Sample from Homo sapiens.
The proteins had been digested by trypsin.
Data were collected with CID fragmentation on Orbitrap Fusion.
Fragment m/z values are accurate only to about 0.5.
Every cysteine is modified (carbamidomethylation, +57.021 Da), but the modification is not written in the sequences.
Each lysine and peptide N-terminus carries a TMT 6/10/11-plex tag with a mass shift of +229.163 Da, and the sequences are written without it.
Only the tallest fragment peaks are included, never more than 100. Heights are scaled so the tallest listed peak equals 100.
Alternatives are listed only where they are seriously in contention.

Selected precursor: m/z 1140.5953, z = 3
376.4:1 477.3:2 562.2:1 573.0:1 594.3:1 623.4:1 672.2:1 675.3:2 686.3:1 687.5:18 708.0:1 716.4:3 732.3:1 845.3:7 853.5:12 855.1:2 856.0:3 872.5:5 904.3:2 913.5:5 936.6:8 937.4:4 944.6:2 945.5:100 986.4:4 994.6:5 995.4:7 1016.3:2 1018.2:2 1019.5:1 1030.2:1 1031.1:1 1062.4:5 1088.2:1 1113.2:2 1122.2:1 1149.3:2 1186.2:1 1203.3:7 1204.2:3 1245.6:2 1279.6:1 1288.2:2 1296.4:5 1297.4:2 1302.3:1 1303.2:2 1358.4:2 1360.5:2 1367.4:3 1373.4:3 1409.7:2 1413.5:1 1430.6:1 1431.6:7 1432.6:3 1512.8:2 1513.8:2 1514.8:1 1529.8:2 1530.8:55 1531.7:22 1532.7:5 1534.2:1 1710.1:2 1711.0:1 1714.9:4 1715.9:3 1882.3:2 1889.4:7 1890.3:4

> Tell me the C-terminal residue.
The residue is lysine (K).

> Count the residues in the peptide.
Number of residues: 28.

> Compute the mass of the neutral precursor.
Using (m/z − 1.00728) × 3, the mass is 3418.764 Da.

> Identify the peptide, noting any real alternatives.
1. M(+15.99)GQLGLGNQTDAVPSPAQIM(+15.99)YNGQPITK (99%)

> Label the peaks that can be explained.
477.3 -> y2 | 675.3 -> b4 | 687.5 -> y4 | 845.3 -> b6 | 853.5 -> y13^2+ | 872.5 -> y6 | 936.6 -> y15-H2O^2+ | 945.5 -> y15^2+ | 1062.4 -> b19^2+ | 1245.6 -> b10 | 1288.2 -> y22^2+ | 1367.4 -> b24^2+ | 1373.4 -> y24^2+ | 1409.7 -> y10 | 1431.6 -> b12 | 1432.6 -> b12 isotope | 1530.8 -> b13 | 1531.7 -> b13 isotope | 1714.9 -> b15 | 1715.9 -> b15 isotope